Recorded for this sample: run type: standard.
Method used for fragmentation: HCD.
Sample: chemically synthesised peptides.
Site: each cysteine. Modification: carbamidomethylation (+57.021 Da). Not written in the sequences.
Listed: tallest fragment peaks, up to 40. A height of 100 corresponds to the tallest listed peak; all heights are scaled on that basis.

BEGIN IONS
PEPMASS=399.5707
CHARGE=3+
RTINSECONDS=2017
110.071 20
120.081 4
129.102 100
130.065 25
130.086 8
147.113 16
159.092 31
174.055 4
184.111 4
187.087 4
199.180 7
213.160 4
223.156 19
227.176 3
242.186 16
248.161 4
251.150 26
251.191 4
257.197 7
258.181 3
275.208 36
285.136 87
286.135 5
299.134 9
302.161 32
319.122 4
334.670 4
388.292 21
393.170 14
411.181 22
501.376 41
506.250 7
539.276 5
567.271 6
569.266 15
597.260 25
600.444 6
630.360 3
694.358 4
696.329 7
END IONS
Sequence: HICWVLLKK (prob. 0.99)
Modified residues: only the fixed ones; Elemental formula: C57H93N15O11S; Theoretical neutral mass: 1195.6900 Da; Precursor mass error: +0.3 ppm; Observed mass: 1195.690 Da; Order taken from the database: H1-I2
Annotation: 110.071: immonium H; 129.102: y1-H2O; 130.086: y1-NH3; 147.113: y1; 159.092: immonium W; 199.180: internal LL-CO; 213.160: internal VL; 223.156: a2; 227.176: internal LL; 242.186: internal LK; 251.150: b2; 251.191: y4++; 257.197: y2-H2O; 258.181: y2-NH3; 275.208: y2; 299.134: b4++; 388.292: y3; 393.170: b3-H2O; 411.181: b3; 501.376: y4; 569.266: a4; 597.260: b4; 600.444: y5; 696.329: b5